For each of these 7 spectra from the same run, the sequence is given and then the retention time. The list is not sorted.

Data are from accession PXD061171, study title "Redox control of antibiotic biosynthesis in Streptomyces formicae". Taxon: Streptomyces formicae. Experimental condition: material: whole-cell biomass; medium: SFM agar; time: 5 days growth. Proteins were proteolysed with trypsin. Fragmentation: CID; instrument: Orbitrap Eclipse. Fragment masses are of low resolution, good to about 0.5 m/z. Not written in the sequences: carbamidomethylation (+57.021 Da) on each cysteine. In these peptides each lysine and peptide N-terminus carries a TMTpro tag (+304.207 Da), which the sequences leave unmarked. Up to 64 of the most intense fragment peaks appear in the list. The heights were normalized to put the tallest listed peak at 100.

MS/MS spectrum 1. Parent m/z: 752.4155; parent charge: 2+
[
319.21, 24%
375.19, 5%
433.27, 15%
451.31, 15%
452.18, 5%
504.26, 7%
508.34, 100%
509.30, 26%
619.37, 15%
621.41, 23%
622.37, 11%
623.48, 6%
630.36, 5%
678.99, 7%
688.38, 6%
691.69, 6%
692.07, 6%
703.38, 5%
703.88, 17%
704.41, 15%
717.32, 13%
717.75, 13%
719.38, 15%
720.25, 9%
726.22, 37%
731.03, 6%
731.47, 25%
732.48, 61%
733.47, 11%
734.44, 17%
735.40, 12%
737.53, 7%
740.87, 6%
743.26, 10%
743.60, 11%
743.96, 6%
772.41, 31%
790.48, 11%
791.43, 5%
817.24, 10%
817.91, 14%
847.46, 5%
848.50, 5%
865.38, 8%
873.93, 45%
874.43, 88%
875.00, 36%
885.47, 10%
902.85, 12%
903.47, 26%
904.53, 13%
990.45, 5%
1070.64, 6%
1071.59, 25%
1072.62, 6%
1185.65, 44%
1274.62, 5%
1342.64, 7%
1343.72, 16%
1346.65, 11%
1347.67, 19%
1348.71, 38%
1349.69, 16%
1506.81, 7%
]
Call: QWLPGLADGSR, very strong
Peak labels:
[
319.21, 24% <y3>
375.19, 5% <?>
433.27, 15% <b1>
451.31, 15% <?>
452.18, 5% <?>
504.26, 7% <?>
508.34, 100% <?>
509.30, 26% <?>
619.37, 15% <b2>
621.41, 23% <?>
622.37, 11% <?>
623.48, 6% <?>
630.36, 5% <?>
678.99, 7% <?>
688.38, 6% <?>
691.69, 6% <?>
692.07, 6% <?>
703.38, 5% <?>
703.88, 17% <?>
704.41, 15% <a3>
717.32, 13% <?>
717.75, 13% <?>
719.38, 15% <?>
720.25, 9% <?>
726.22, 37% <?>
731.03, 6% <?>
731.47, 25% <?>
732.48, 61% <b3>
733.47, 11% <b3 13C>
734.44, 17% <?>
735.40, 12% <?>
737.53, 7% <?>
740.87, 6% <?>
743.26, 10% <?>
743.60, 11% <p-H2O 2+>
743.96, 6% <?>
772.41, 31% <y8>
790.48, 11% <?>
791.43, 5% <?>
817.24, 10% <?>
817.91, 14% <?>
847.46, 5% <?>
848.50, 5% <?>
865.38, 8% <?>
873.93, 45% <?>
874.43, 88% <?>
875.00, 36% <?>
885.47, 10% <y9>
902.85, 12% <?>
903.47, 26% <?>
904.53, 13% <?>
990.45, 5% <?>
1070.64, 6% <b7>
1071.59, 25% <y10>
1072.62, 6% <y10 13C>
1185.65, 44% <b8>
1274.62, 5% <?>
1342.64, 7% <?>
1343.72, 16% <?>
1346.65, 11% <?>
1347.67, 19% <?>
1348.71, 38% <?>
1349.69, 16% <?>
1506.81, 7% <?>
]
Retention time: 76.4 min

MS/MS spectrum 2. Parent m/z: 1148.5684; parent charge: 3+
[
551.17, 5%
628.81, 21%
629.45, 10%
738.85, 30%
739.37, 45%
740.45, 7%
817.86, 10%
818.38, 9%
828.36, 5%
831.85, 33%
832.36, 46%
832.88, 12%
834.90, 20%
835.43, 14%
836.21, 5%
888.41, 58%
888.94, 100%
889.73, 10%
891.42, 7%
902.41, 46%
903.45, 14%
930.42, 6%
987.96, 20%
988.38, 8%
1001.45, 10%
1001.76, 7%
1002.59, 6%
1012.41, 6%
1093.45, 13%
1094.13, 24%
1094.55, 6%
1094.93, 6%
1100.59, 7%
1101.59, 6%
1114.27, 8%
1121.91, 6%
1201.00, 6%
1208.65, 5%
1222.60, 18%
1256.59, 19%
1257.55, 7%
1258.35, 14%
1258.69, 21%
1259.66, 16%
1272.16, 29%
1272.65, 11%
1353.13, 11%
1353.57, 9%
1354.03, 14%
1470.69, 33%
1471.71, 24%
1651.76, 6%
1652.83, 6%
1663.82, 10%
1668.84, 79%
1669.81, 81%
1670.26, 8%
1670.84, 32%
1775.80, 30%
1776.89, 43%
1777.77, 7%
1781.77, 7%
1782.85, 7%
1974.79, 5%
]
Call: HRDDAIEDYGWIPTPDGTVVYPQPNGAR, very strong
Peak labels:
[
551.17, 5% <?>
628.81, 21% <b8 2+>
629.45, 10% <?>
738.85, 30% <b10 2+>
739.37, 45% <y7>
740.45, 7% <y7 13C>
817.86, 10% <?>
818.38, 9% <?>
828.36, 5% <b4>
831.85, 33% <?>
832.36, 46% <b11 2+>
832.88, 12% <?>
834.90, 20% <y16 2+>
835.43, 14% <?>
836.21, 5% <?>
888.41, 58% <?>
888.94, 100% <b12 2+>
889.73, 10% <?>
891.42, 7% <y17 2+>
902.41, 46% <y8>
903.45, 14% <y8 13C>
930.42, 6% <?>
987.96, 20% <b14 2+>
988.38, 8% <?>
1001.45, 10% <y9>
1001.76, 7% <y27 3+>
1002.59, 6% <?>
1012.41, 6% <b6>
1093.45, 13% <b16 2+>
1094.13, 24% <?>
1094.55, 6% <?>
1094.93, 6% <?>
1100.59, 7% <y10>
1101.59, 6% <y10 13C>
1114.27, 8% <?>
1121.91, 6% <b17 2+>
1201.00, 6% <?>
1208.65, 5% <?>
1222.60, 18% <?>
1256.59, 19% <b8>
1257.55, 7% <b8 13C>
1258.35, 14% <?>
1258.69, 21% <y12>
1259.66, 16% <y12 13C>
1272.16, 29% <?>
1272.65, 11% <?>
1353.13, 11% <b21 2+>
1353.57, 9% <?>
1354.03, 14% <?>
1470.69, 33% <y14>
1471.71, 24% <y14 13C>
1651.76, 6% <y16-NH3>
1652.83, 6% <y16-NH3 13C>
1663.82, 10% <?>
1668.84, 79% <y16>
1669.81, 81% <y16 13C>
1670.26, 8% <?>
1670.84, 32% <?>
1775.80, 30% <b12>
1776.89, 43% <?>
1777.77, 7% <?>
1781.77, 7% <y17>
1782.85, 7% <y17 13C>
1974.79, 5% <?>
]
Retention time: 77.2 min

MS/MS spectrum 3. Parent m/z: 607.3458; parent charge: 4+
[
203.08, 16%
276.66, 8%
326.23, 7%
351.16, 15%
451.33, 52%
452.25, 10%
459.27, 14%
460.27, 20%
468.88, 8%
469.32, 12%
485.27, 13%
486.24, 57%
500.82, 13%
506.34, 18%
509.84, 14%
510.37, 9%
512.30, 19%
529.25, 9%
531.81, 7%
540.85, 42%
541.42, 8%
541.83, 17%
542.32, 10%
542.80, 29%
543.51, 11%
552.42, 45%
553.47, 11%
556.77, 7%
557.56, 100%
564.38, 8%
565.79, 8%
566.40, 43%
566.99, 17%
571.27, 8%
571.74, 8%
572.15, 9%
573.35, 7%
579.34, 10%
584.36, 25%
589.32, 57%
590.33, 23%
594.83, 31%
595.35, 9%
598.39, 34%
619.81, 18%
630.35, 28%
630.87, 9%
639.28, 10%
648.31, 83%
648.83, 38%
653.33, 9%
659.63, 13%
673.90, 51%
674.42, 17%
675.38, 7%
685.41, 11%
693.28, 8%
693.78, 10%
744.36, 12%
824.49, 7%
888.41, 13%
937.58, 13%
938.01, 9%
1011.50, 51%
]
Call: LASVLETLGASGGEGEVTK, very strong
Peak labels:
[
203.08, 16% <?>
276.66, 8% <y2 2+>
326.23, 7% <y3 2+>
351.16, 15% <?>
451.33, 52% <y1>
452.25, 10% <y1 13C>
459.27, 14% <?>
460.27, 20% <?>
468.88, 8% <?>
469.32, 12% <?>
485.27, 13% <?>
486.24, 57% <?>
500.82, 13% <?>
506.34, 18% <?>
509.84, 14% <?>
510.37, 9% <?>
512.30, 19% <y7 2+>
529.25, 9% <?>
531.81, 7% <?>
540.85, 42% <y8 2+>
541.42, 8% <?>
541.83, 17% <?>
542.32, 10% <?>
542.80, 29% <?>
543.51, 11% <?>
552.42, 45% <y2>
553.47, 11% <y2 13C>
556.77, 7% <?>
557.56, 100% <?>
564.38, 8% <?>
565.79, 8% <?>
566.40, 43% <?>
566.99, 17% <?>
571.27, 8% <?>
571.74, 8% <?>
572.15, 9% <?>
573.35, 7% <?>
579.34, 10% <?>
584.36, 25% <y9 2+>
589.32, 57% <?>
590.33, 23% <?>
594.83, 31% <b9 2+>
595.35, 9% <?>
598.39, 34% <?>
619.81, 18% <y10 2+>
630.35, 28% <b10 2+>
630.87, 9% <?>
639.28, 10% <?>
648.31, 83% <y11 2+>
648.83, 38% <?>
653.33, 9% <?>
659.63, 13% <?>
673.90, 51% <b11 2+>
674.42, 17% <?>
675.38, 7% <?>
685.41, 11% <?>
693.28, 8% <?>
693.78, 10% <?>
744.36, 12% <?>
824.49, 7% <?>
888.41, 13% <b16 2+>
937.58, 13% <?>
938.01, 9% <b17 2+>
1011.50, 51% <?>
]
Retention time: 98.3 min

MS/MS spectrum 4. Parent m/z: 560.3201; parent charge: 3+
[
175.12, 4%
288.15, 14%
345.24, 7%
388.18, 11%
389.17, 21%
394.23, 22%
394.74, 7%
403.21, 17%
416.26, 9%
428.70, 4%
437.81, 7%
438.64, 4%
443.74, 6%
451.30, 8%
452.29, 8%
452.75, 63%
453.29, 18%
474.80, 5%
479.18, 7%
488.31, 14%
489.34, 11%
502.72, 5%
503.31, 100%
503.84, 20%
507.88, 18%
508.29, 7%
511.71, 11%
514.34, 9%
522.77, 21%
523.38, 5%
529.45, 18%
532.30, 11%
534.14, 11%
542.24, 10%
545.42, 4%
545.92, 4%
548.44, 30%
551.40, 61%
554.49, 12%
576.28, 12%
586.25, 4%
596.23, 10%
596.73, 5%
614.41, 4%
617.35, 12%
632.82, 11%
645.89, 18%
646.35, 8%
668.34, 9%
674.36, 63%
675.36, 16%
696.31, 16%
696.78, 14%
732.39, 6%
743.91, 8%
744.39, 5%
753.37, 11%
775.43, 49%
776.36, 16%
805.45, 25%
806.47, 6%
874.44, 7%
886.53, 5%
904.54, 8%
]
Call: WVGSAVTGEVTLR, very strong
Peak labels:
[
175.12, 4% <y1>
288.15, 14% <y2>
345.24, 7% <?>
388.18, 11% <y7 2+>
389.17, 21% <y3>
394.23, 22% <?>
394.74, 7% <?>
403.21, 17% <?>
416.26, 9% <?>
428.70, 4% <y8-H2O 2+>
437.81, 7% <y8 2+>
438.64, 4% <?>
443.74, 6% <b6-H2O 2+>
451.30, 8% <?>
452.29, 8% <?>
452.75, 63% <b6 2+>
453.29, 18% <?>
474.80, 5% <?>
479.18, 7% <?>
488.31, 14% <y4>
489.34, 11% <?>
502.72, 5% <?>
503.31, 100% <b7 2+>
503.84, 20% <?>
507.88, 18% <y10-H2O 2+>
508.29, 7% <?>
511.71, 11% <?>
514.34, 9% <?>
522.77, 21% <b8-H2O 2+>
523.38, 5% <?>
529.45, 18% <?>
532.30, 11% <?>
534.14, 11% <?>
542.24, 10% <?>
545.42, 4% <y11 2+>
545.92, 4% <?>
548.44, 30% <?>
551.40, 61% <?>
554.49, 12% <p-H2O 3+>
576.28, 12% <?>
586.25, 4% <?>
596.23, 10% <b9 2+>
596.73, 5% <?>
614.41, 4% <?>
617.35, 12% <y5>
632.82, 11% <?>
645.89, 18% <b10 2+>
646.35, 8% <?>
668.34, 9% <?>
674.36, 63% <y6>
675.36, 16% <y6 13C>
696.31, 16% <b11 2+>
696.78, 14% <?>
732.39, 6% <?>
743.91, 8% <b12-H2O 2+>
744.39, 5% <?>
753.37, 11% <b12 2+>
775.43, 49% <y7>
776.36, 16% <y7 13C>
805.45, 25% <b5>
806.47, 6% <b5 13C>
874.44, 7% <y8>
886.53, 5% <b6-H2O>
904.54, 8% <b6>
]
Retention time: 78.2 min

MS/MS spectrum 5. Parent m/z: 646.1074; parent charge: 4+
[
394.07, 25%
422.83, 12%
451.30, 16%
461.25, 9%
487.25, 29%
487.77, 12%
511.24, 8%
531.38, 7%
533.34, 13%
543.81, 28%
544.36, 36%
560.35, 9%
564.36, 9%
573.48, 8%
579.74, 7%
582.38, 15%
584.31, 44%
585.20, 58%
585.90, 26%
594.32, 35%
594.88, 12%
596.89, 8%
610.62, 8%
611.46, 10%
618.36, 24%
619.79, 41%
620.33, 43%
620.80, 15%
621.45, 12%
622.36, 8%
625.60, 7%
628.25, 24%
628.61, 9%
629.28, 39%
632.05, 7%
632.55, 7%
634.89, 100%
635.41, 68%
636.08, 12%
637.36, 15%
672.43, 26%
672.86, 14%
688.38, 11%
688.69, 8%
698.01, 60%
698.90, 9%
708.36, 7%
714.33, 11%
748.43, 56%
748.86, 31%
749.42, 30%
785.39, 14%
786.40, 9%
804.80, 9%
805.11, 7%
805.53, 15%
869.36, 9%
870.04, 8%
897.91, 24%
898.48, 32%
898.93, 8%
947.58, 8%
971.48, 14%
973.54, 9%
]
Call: GVVQVGEITVGAPVWASIDSHR, very strong
Peak labels:
[
394.07, 25% <?>
422.83, 12% <?>
451.30, 16% <?>
461.25, 9% <b2>
487.25, 29% <?>
487.77, 12% <?>
511.24, 8% <?>
531.38, 7% <?>
533.34, 13% <?>
543.81, 28% <?>
544.36, 36% <?>
560.35, 9% <b3>
564.36, 9% <?>
573.48, 8% <?>
579.74, 7% <?>
582.38, 15% <?>
584.31, 44% <y10 2+>
585.20, 58% <?>
585.90, 26% <?>
594.32, 35% <?>
594.88, 12% <?>
596.89, 8% <?>
610.62, 8% <?>
611.46, 10% <?>
618.36, 24% <?>
619.79, 41% <y11 2+>
620.33, 43% <?>
620.80, 15% <?>
621.45, 12% <?>
622.36, 8% <?>
625.60, 7% <?>
628.25, 24% <?>
628.61, 9% <?>
629.28, 39% <?>
632.05, 7% <y18 3+>
632.55, 7% <?>
634.89, 100% <?>
635.41, 68% <?>
636.08, 12% <?>
637.36, 15% <?>
672.43, 26% <b11 2+>
672.86, 14% <?>
688.38, 11% <b4>
688.69, 8% <?>
698.01, 60% <y13 2+>
698.90, 9% <?>
708.36, 7% <?>
714.33, 11% <y6>
748.43, 56% <y14 2+>
748.86, 31% <?>
749.42, 30% <?>
785.39, 14% <y7>
786.40, 9% <y7 13C>
804.80, 9% <?>
805.11, 7% <y15 2+>
805.53, 15% <?>
869.36, 9% <y16 2+>
870.04, 8% <?>
897.91, 24% <y17 2+>
898.48, 32% <?>
898.93, 8% <?>
947.58, 8% <y18 2+>
971.48, 14% <y8>
973.54, 9% <b7>
]
Retention time: 91.1 min

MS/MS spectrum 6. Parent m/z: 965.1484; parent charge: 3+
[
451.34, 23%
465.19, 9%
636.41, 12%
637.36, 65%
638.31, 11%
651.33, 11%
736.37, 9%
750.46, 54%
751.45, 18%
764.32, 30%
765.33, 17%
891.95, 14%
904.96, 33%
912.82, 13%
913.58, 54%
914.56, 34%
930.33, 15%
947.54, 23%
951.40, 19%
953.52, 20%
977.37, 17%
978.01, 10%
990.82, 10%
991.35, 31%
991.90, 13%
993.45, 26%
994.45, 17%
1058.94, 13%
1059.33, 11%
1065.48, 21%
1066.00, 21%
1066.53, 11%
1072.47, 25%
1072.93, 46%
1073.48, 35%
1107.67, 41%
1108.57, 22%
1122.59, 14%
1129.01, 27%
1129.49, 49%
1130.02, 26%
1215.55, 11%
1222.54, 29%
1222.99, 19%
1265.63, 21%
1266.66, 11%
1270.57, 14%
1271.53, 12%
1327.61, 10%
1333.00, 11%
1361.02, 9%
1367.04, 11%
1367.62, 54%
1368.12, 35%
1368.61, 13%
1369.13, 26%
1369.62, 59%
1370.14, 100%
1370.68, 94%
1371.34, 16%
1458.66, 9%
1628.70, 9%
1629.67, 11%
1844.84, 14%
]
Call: CWIGGDNYGMGLSAGHYIGEK, very strong
Peak labels:
[
451.34, 23% <y1>
465.19, 9% <b1>
636.41, 12% <?>
637.36, 65% <y3>
638.31, 11% <y3 13C>
651.33, 11% <b2>
736.37, 9% <a3>
750.46, 54% <y4>
751.45, 18% <y4 13C>
764.32, 30% <b3>
765.33, 17% <b3 13C>
891.95, 14% <?>
904.96, 33% <?>
912.82, 13% <?>
913.58, 54% <y5>
914.56, 34% <y5 13C>
930.33, 15% <?>
947.54, 23% <?>
951.40, 19% <y15 2+>
953.52, 20% <?>
977.37, 17% <?>
978.01, 10% <?>
990.82, 10% <?>
991.35, 31% <b16 2+>
991.90, 13% <?>
993.45, 26% <b6>
994.45, 17% <b6 13C>
1058.94, 13% <?>
1059.33, 11% <?>
1065.48, 21% <?>
1066.00, 21% <y18 2+>
1066.53, 11% <?>
1072.47, 25% <?>
1072.93, 46% <b17 2+>
1073.48, 35% <?>
1107.67, 41% <y7>
1108.57, 22% <y7 13C>
1122.59, 14% <?>
1129.01, 27% <?>
1129.49, 49% <b18 2+>
1130.02, 26% <?>
1215.55, 11% <y20 2+>
1222.54, 29% <b20 2+>
1222.99, 19% <?>
1265.63, 21% <y9>
1266.66, 11% <y9 13C>
1270.57, 14% <b8>
1271.53, 12% <b8 13C>
1327.61, 10% <b9>
1333.00, 11% <?>
1361.02, 9% <?>
1367.04, 11% <?>
1367.62, 54% <?>
1368.12, 35% <?>
1368.61, 13% <?>
1369.13, 26% <?>
1369.62, 59% <?>
1370.14, 100% <?>
1370.68, 94% <?>
1371.34, 16% <?>
1458.66, 9% <b10>
1628.70, 9% <b12>
1629.67, 11% <b12 13C>
1844.84, 14% <?>
]
Retention time: 80.6 min

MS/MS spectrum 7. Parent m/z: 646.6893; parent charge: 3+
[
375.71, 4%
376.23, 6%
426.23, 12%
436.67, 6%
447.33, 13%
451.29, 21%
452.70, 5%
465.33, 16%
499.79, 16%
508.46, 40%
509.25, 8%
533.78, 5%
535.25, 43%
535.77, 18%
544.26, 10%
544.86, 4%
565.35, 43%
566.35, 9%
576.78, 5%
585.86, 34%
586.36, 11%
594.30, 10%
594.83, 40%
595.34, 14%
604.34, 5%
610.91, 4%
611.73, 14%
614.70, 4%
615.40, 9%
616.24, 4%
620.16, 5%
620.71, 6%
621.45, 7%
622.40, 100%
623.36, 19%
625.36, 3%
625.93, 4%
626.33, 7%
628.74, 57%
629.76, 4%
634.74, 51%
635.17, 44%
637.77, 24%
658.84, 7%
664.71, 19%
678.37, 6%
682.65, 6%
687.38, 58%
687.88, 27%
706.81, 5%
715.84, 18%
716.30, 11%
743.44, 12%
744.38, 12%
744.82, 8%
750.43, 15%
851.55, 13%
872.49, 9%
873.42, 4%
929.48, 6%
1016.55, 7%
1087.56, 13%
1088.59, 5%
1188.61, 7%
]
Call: AAPAQEGSATQGGGK, very strong
Peak labels:
[
375.71, 4% <y5 2+>
376.23, 6% <b1>
426.23, 12% <y6 2+>
436.67, 6% <?>
447.33, 13% <b2>
451.29, 21% <y1>
452.70, 5% <?>
465.33, 16% <b7 2+>
499.79, 16% <b8-H2O 2+>
508.46, 40% <y2>
509.25, 8% <?>
533.78, 5% <y9 2+>
535.25, 43% <b9-H2O 2+>
535.77, 18% <?>
544.26, 10% <b3 or b9 2+>
544.86, 4% <?>
565.35, 43% <y3>
566.35, 9% <y3 13C>
576.78, 5% <?>
585.86, 34% <b10-H2O 2+>
586.36, 11% <?>
594.30, 10% <?>
594.83, 40% <b10 2+>
595.34, 14% <?>
604.34, 5% <y4-H2O>
610.91, 4% <?>
611.73, 14% <?>
614.70, 4% <?>
615.40, 9% <b4>
616.24, 4% <b4 13C>
620.16, 5% <?>
620.71, 6% <?>
621.45, 7% <?>
622.40, 100% <y4>
623.36, 19% <y4 13C>
625.36, 3% <?>
625.93, 4% <?>
626.33, 7% <?>
628.74, 57% <?>
629.76, 4% <?>
634.74, 51% <?>
635.17, 44% <?>
637.77, 24% <?>
658.84, 7% <b11 2+>
664.71, 19% <?>
678.37, 6% <b12-H2O 2+>
682.65, 6% <?>
687.38, 58% <b12 2+>
687.88, 27% <?>
706.81, 5% <b13-H2O 2+>
715.84, 18% <b13 2+>
716.30, 11% <?>
743.44, 12% <b5>
744.38, 12% <?>
744.82, 8% <?>
750.43, 15% <y5>
851.55, 13% <y6>
872.49, 9% <b6>
873.42, 4% <b6 13C>
929.48, 6% <b7>
1016.55, 7% <b8>
1087.56, 13% <b9>
1088.59, 5% <b9 13C>
1188.61, 7% <b10>
]
Retention time: 40.1 min